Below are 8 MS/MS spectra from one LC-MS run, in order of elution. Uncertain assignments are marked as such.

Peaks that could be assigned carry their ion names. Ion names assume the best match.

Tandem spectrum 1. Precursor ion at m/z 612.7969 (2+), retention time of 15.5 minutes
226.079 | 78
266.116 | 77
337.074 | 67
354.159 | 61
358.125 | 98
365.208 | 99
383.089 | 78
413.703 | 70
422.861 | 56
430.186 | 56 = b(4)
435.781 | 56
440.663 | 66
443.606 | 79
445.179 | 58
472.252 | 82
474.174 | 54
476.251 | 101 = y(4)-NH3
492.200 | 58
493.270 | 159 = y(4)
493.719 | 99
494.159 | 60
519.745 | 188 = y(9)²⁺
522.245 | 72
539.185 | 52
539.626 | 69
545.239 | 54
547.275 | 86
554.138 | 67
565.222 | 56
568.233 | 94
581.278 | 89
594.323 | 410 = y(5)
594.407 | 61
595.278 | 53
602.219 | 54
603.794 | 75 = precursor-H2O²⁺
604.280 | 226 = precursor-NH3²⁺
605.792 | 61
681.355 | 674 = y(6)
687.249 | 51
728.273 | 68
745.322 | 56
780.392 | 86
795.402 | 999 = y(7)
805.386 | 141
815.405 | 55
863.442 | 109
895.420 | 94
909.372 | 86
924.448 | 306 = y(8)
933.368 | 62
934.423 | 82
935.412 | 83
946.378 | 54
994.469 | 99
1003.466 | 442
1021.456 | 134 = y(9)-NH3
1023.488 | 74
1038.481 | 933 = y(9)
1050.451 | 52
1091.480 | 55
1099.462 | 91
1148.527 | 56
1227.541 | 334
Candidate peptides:
* SVNENSTQAFK (confidence 0.99)

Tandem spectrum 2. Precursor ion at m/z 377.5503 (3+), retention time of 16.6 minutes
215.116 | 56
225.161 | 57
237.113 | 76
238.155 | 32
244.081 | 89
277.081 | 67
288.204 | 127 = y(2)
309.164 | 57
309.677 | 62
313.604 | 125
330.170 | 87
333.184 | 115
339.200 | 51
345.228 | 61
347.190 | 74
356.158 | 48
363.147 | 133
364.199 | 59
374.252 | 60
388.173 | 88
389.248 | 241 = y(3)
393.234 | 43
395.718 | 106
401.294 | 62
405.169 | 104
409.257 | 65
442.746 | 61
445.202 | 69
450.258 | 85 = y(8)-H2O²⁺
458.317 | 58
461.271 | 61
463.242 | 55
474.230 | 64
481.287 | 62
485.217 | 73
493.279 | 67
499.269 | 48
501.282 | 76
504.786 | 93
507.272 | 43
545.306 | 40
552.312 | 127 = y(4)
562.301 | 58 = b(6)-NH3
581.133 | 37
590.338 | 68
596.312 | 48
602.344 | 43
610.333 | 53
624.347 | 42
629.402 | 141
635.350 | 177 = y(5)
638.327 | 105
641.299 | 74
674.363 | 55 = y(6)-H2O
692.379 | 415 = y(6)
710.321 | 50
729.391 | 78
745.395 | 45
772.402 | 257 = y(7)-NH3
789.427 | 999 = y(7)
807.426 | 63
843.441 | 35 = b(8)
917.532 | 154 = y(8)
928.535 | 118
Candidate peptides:
* NVKPGT(-18.01)YTIR (confidence 0.90)

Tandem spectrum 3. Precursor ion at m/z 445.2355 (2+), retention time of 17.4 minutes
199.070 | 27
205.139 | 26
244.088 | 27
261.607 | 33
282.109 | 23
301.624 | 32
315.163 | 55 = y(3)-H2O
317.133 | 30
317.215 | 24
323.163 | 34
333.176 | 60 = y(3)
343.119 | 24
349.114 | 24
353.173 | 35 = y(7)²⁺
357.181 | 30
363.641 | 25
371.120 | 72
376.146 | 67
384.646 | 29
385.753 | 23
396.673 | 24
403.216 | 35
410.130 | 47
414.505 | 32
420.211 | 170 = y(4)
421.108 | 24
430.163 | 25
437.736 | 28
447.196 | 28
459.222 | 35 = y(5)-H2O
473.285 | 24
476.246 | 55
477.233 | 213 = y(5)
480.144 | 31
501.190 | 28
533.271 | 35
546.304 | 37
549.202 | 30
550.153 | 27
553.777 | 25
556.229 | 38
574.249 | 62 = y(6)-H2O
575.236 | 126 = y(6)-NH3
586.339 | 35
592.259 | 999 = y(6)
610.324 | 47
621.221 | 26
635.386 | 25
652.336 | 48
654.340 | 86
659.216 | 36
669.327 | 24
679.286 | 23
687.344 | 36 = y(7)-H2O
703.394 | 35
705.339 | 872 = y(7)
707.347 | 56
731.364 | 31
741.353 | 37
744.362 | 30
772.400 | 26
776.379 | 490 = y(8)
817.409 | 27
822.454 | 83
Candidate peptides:
* LALN(+0.98)GSEGK (confidence 0.99)

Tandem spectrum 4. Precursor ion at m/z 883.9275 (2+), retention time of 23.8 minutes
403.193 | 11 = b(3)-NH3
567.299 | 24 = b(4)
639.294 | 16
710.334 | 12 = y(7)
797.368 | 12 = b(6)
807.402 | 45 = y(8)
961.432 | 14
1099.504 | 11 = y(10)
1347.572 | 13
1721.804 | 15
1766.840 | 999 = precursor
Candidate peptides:
* AK(+57.02)YFTEYPAGSGQYK (confidence 0.35)
* (+57.02)-AKYFTEYPAGSGQYK (confidence 0.05)

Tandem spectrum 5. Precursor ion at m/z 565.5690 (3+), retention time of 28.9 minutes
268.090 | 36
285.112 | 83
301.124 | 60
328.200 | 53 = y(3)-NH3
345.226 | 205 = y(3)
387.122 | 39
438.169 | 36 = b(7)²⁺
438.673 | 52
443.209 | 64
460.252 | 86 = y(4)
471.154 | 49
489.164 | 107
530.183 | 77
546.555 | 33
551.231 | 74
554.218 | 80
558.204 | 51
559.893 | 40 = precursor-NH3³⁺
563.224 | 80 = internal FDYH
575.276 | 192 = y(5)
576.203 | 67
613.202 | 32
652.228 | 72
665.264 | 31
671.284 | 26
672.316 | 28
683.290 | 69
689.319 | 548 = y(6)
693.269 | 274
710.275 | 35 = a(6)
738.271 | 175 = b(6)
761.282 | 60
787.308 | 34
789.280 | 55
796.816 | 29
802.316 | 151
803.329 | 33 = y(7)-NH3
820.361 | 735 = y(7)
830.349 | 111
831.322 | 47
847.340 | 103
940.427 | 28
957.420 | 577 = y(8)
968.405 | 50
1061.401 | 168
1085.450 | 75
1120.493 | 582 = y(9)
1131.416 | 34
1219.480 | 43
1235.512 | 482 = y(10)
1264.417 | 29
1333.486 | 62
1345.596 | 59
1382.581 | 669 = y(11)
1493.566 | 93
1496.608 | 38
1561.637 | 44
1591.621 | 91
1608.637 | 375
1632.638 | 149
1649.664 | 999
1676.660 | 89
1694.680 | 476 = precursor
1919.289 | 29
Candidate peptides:
* NS(-18.01)EFDYHMNDDLGR (confidence 0.55)
* NSE(-18.01)FDYHMNDDLGR (confidence 0.35)

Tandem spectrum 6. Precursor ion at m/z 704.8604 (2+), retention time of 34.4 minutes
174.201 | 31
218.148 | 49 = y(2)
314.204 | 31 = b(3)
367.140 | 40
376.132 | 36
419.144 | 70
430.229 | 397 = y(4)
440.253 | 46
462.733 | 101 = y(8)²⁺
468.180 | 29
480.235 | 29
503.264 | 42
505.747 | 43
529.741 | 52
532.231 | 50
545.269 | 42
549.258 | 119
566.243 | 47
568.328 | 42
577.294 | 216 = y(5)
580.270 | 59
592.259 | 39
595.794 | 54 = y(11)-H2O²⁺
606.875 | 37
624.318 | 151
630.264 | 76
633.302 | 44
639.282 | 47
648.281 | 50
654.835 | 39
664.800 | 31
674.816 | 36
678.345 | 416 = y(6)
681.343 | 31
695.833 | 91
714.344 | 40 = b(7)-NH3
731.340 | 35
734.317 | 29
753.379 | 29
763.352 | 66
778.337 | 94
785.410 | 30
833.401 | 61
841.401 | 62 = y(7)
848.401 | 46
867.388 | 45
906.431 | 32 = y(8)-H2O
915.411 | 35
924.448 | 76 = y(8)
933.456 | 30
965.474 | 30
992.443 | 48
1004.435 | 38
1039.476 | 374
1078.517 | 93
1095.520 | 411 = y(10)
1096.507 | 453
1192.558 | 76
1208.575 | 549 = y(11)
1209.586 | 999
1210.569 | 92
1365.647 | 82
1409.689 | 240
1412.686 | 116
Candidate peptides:
* TVLGNT(-18.01)YTFPDAK (confidence 0.90)

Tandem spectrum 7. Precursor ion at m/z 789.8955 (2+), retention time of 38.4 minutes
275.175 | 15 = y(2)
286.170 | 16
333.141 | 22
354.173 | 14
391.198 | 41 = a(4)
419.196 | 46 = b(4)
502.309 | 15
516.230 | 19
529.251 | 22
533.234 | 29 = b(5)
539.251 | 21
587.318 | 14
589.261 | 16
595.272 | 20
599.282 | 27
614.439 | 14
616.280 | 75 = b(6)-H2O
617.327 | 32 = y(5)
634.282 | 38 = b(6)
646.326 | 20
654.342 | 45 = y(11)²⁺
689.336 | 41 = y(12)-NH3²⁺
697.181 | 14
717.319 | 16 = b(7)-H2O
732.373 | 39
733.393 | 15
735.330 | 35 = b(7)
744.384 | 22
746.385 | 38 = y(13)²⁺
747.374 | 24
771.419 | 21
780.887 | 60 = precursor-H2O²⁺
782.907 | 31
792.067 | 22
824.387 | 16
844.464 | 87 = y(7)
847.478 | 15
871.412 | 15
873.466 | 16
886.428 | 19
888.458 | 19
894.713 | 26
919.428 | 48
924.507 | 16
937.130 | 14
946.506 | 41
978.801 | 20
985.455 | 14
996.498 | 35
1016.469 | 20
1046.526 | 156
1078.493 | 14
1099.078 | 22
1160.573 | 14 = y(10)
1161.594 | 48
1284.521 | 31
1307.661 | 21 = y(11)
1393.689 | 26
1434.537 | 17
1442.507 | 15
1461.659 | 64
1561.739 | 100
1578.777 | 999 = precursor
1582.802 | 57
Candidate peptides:
* SPSFNTTLNDQVQK (confidence 0.99)

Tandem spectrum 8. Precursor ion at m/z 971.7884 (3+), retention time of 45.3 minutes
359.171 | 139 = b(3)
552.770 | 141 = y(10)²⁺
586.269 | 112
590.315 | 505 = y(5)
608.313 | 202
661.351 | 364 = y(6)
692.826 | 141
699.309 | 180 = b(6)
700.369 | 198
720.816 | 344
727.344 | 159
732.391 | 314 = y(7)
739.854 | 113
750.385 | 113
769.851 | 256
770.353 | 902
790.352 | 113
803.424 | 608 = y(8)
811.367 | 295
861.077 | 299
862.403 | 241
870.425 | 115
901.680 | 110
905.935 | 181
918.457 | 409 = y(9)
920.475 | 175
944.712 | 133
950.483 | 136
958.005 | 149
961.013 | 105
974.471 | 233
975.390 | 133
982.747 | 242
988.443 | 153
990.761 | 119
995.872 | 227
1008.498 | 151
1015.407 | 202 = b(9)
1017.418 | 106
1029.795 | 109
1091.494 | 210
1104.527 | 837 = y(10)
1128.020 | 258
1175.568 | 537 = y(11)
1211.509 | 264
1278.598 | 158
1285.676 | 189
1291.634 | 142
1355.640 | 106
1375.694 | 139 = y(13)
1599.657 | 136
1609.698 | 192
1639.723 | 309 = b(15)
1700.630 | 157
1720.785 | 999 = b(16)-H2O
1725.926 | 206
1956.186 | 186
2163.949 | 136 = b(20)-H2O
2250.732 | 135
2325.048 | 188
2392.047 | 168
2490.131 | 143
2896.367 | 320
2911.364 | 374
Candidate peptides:
* PNFPENNSDPVNNVTVAWDAAATNEVK (confidence 0.99)

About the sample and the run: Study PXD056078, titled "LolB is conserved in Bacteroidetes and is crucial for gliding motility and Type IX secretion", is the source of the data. The sample analysed here came from Flavobacterium johnsoniae. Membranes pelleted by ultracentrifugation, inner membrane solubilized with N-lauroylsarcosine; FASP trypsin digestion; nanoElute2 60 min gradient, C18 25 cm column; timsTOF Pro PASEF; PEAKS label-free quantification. Proteins were proteolysed with trypsin. Mass spectrometer: timsTOF Pro.